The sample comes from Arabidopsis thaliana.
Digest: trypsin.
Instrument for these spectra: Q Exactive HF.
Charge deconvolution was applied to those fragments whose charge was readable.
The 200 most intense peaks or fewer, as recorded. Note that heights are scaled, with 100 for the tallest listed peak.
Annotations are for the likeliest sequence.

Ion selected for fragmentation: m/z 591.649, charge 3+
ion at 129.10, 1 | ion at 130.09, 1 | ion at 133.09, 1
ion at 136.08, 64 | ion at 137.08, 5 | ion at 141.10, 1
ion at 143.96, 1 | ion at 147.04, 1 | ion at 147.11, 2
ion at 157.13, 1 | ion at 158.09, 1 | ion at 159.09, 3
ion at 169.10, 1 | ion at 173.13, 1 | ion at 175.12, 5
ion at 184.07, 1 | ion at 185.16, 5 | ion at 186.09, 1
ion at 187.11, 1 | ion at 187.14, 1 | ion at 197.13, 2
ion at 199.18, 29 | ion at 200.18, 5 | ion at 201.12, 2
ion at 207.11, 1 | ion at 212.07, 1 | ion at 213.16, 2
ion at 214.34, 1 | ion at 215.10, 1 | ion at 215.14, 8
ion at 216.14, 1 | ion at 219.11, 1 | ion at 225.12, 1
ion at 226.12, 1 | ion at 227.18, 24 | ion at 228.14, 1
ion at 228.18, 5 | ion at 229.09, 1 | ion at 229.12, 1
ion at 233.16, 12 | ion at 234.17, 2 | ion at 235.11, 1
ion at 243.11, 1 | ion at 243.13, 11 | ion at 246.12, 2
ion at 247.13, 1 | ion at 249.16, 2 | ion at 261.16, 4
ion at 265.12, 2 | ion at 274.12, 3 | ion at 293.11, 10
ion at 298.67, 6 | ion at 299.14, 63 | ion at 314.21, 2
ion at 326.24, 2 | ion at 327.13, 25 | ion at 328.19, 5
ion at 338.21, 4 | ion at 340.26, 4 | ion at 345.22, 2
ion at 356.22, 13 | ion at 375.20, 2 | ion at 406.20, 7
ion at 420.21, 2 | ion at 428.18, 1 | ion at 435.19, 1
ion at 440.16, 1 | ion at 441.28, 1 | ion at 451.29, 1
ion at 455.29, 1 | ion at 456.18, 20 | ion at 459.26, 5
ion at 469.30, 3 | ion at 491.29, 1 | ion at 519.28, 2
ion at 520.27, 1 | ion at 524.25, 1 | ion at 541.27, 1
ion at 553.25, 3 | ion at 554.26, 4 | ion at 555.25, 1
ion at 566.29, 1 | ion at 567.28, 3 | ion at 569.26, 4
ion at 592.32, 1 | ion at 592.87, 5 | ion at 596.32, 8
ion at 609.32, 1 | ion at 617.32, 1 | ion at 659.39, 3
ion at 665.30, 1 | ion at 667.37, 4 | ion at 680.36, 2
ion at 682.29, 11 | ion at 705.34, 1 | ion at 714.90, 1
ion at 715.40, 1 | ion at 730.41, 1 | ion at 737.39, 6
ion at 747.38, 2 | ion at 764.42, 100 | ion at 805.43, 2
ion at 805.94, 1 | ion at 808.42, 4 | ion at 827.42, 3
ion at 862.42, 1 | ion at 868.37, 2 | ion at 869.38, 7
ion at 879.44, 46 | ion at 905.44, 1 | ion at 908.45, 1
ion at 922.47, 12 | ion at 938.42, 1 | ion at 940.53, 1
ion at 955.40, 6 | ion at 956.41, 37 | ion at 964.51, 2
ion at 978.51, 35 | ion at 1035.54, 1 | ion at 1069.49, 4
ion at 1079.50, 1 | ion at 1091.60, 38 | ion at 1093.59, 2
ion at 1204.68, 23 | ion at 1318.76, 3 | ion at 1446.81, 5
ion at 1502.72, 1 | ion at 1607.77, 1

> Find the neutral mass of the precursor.
Subtract 1.00728 from the m/z and multiply the result by 3: 1771.925 Da.

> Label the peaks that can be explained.
764.42 [y7], 136.08 [imm Y], 299.14 [a2], 879.44 [y8], 1091.60 [y10], 978.51 [y9], 199.18 [int. II-CO], 327.13 [b2], 227.18 [int. II], 1204.68 [y11], 456.18 [b3], 356.22 [int. EII], 243.13 [int. EI], 293.11 [int. YE], 596.32 [y5], 215.14 [int. EI-CO], 406.20 [int. YEI], 298.67 [y5^2], 200.18 [int. II-CO 13C], 459.26 [y4], 1446.81 [y13], 185.16 [int. LV-CO], 137.08 [imm Y 13C], 328.19 [int. LVD], 228.18 [int. II 13C], 175.12 [y1], 569.26 [b4], 667.37 [y6], 340.26 [int. IIL], 338.21 [int. EII-H2O], 469.30 [int. EIIL], 659.39 [y12^2], 213.16 [int. LV], 265.12 [int. YE-CO], 747.38 [y7-NH3], 519.28 [int. YEII], 345.22 [y3], 326.24 [int. ILV], 225.12 [int. EI-H2O], 169.10 [int. PA], 714.90 [y13-H2O^2], 187.11 [int. VD-CO], 186.09 [int. NA], 141.10 [int. PA-CO], 216.14 [int. EI-CO 13C], 428.18 [a3], 215.10 [int. VD], 158.09 [y1-NH3], 862.42 [y8-NH3]

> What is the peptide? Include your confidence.
YYEIILVDPAHNAVR
P(correct): 0.99

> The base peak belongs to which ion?
m/z 764.42 is y7: the last 7 residues (PAHNAVR), charge 1+.